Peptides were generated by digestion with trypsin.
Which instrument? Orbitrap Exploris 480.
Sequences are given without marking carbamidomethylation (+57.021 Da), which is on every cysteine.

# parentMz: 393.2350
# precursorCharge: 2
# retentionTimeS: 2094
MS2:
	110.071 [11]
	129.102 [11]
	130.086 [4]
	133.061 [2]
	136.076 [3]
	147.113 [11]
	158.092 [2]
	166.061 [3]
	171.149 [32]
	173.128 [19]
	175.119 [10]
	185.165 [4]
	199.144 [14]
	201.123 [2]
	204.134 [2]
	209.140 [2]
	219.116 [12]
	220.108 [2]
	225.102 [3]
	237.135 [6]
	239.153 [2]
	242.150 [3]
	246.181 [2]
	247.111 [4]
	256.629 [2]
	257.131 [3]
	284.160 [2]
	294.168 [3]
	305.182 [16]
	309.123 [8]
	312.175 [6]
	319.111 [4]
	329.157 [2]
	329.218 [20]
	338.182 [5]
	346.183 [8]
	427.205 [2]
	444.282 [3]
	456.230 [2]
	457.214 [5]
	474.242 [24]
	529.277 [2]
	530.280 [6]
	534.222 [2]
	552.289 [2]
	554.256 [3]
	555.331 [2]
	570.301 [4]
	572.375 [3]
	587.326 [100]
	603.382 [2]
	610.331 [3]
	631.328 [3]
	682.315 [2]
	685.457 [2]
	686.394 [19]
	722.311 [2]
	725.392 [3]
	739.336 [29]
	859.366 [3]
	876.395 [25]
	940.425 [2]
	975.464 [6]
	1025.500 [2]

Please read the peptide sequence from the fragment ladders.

The 2+ precursor ion, m/z 393.2350, has neutral mass 784.455 Da.

The y series is read from the C-terminus and starts from water plus a proton (19.018):
y1 175.119: +156.101 = R
y3 346.183: +171.064 = a gap that fits G + N (order open)
y4 474.242: +128.059 = Q
y5 587.326: +113.084 = L/I
y6 686.394: +99.068 = V
Gap from the last y ion to MH+: 99.07 = V

Combined: VVLQ(171.064 Da)R. These steps give only the mass of each gap. Mass does not tell L from I, so L stands for either.

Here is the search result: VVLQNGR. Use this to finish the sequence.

NG weighs 171.064, for the gap of 171.064.
Whole peptide: calculated 784.456 Da, measured 784.455.

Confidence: secure, 99%
Peak annotations:
y1	175.12
y3	346.18
y4	474.24
y5	587.33
y5++	294.17
y6	686.39
b2	199.14
y1-NH3	158.09
y3-NH3	329.16
y4-H2O	456.23
y4-NH3	457.21
y5-NH3	570.30
a2	171.15
internal LQ	242.15